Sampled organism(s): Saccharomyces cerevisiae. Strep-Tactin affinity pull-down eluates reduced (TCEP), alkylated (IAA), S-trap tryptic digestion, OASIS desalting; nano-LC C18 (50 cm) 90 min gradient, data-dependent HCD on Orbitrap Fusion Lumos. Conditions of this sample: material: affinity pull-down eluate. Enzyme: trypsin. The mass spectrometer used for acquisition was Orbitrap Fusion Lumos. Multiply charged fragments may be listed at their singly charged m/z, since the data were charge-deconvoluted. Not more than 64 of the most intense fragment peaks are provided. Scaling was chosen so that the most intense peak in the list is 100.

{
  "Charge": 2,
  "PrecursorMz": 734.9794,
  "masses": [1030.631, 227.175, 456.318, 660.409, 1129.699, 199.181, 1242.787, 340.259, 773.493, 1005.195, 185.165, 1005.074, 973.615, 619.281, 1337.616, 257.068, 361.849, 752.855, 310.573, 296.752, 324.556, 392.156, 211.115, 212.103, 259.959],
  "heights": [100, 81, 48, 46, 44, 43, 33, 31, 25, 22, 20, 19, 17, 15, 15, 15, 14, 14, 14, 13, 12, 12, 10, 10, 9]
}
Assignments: 456.318 = y4 | 660.409 = y6 +GF | 773.493 = y7 +I | 973.615 = y9 +SL | 1030.631 = y10 +G | 1129.699 = y11 +V | 1242.787 = y12 +L | 227.175 = b2 +LL | 340.259 = b3 +L | 199.181 = a2
Sequence: LLLVGSLIGFPLVK - secure
PTMs: none
Precursor error: +0.9 ppm
Explained intensity: 69%
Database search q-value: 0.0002
Source protein: Calcium permeable stress-gated cation channel 1 (CSC1, Q06538)
Observed mass: 1467.944 Da
Residues whose order the peaks leave open: S6-L7, G9-F10, P11-K14